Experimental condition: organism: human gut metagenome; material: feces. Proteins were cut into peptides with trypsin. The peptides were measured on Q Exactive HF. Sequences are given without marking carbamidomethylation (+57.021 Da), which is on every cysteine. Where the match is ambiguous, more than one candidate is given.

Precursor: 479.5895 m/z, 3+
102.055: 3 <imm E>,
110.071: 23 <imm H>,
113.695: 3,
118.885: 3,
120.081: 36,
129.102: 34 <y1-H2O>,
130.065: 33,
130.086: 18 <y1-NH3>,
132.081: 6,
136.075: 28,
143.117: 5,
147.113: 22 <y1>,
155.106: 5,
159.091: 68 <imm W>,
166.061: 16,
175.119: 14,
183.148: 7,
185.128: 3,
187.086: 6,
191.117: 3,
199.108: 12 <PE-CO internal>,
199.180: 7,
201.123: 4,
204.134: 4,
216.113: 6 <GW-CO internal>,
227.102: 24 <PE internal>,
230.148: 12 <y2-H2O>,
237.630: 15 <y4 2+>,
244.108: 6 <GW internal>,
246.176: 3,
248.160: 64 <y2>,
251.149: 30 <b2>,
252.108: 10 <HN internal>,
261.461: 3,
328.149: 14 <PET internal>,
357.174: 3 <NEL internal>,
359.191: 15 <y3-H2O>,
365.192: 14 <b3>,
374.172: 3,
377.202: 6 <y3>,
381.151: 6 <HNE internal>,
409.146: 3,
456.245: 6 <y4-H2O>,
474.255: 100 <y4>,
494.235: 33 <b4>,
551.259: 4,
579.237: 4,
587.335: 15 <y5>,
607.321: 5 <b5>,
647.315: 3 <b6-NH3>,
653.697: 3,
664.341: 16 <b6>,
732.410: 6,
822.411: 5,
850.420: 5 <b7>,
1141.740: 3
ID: IHNELGWLPETK (prob. 99%)
Modified residues: none
Elemental formula: C66H101N17O19
Share of listed intensity explained: 73%
Cleavages seen: 10 of 11
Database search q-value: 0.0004
Measured neutral mass: 1435.747 Da
Order taken from the database: I1-H2